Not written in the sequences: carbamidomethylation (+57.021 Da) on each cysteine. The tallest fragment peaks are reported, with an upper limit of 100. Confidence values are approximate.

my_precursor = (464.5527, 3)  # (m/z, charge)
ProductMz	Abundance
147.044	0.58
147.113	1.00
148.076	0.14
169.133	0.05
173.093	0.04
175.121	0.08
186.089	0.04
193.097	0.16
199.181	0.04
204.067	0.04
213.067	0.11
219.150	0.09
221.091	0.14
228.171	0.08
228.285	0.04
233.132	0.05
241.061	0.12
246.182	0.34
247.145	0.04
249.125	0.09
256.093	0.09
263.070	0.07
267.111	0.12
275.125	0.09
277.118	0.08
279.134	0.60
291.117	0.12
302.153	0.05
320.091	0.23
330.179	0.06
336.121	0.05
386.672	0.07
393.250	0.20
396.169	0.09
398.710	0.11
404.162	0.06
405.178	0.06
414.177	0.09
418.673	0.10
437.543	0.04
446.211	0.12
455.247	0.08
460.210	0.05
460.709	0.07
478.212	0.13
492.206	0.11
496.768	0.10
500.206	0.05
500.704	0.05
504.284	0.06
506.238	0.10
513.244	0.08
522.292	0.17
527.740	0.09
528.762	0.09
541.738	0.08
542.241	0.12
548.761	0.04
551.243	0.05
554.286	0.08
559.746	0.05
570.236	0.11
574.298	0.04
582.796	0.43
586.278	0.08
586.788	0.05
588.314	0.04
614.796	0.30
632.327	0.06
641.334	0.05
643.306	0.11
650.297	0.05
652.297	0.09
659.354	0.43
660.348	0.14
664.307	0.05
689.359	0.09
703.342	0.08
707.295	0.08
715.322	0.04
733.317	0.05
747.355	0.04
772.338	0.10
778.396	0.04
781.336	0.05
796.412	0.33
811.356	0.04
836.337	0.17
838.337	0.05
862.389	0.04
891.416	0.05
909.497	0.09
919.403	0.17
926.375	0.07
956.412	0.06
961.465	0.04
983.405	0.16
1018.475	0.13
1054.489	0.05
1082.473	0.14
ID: YGDM[Oxidation]LHHEFVK (near certain)
Molecular formula: C63H90N16O18S; Explained intensity: 45%; Bonds covered: 10 of 10; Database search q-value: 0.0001; From protein: Fibroinase (Q6T9Z7); Precursor neutral mass: 1390.636 Da; Residues the ladder does not order: none
Peak assignments:
147.113 y1 +K
246.182 y2 +V
393.250 y3 +F
522.292 y4 +E
659.354 y5 +H
330.179 y5^2+
796.412 y6 +H
398.710 y6^2+
909.497 y7 +L
455.247 y7^2+
528.762 y8^2+ +M[Oxidation]
586.278 y9^2+ +D
614.796 y10^2+ +G
221.091 b2 +YG
336.121 b3 +D
500.206 b8^2+
228.171 y2-H2O
504.284 y4-H2O
641.334 y5-H2O
778.396 y6-H2O
496.768 y8-CH4SO^2+
554.286 y9-CH4SO^2+
582.796 y10-CH4SO^2+
1082.473 b9-CH4SO
193.097 a2
320.091 internal-GDM[Oxidation]
396.169 internal-HEF-H2O
414.177 internal-HEF
513.244 internal-HEFV
500.704 b8^2+ M+1

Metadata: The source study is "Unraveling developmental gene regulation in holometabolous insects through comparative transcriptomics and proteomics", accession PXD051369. The sample was taken from Bombyx mori. The sample: material: whole animal; time: egg, freshly laid (white); stage: egg. Proteins were digested with trypsin. The instrument was Orbitrap Exploris 480, and the fragmentation method was HCD.